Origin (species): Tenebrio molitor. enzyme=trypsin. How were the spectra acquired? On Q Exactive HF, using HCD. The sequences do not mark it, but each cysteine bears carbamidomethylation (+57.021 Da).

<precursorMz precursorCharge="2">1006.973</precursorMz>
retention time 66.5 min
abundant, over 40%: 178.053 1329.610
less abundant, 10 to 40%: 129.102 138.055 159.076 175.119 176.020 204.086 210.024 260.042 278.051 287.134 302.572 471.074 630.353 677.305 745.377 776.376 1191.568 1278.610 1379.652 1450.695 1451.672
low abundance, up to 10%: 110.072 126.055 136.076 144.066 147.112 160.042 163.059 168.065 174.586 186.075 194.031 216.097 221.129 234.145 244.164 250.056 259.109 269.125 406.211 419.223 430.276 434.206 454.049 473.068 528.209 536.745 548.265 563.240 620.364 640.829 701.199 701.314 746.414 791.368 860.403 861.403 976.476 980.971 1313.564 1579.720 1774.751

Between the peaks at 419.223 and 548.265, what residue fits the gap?
The gap comes to 129.042. The residue that fits is glutamate (E), residue mass 129.043.

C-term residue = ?
Lysine (K)

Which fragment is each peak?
[(287.13, "b3"), (1379.65, "y13"), (129.10, "y1-H2O"), (1450.70, "y14"), (776.38, "y7"), (677.31, "y6"), (1278.61, "y12"), (1191.57, "y11"), (159.08, "b2"), (563.24, "b5"), (419.22, "y4"), (1579.72, "y15"), (548.27, "y5"), (434.21, "b4"), (147.11, "y1"), (976.48, "y9"), (269.13, "b3-H2O"), (234.15, "y2")]

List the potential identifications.
SAQFEATSNTSIVEENASK
Conf.: high, 99%
Not ruled out: none

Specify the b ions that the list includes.
b2, b3, b4 and b5.

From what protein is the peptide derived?
Uncharacterized protein (GEV33_011223, A0A8J6LA02), residues 86 to 104.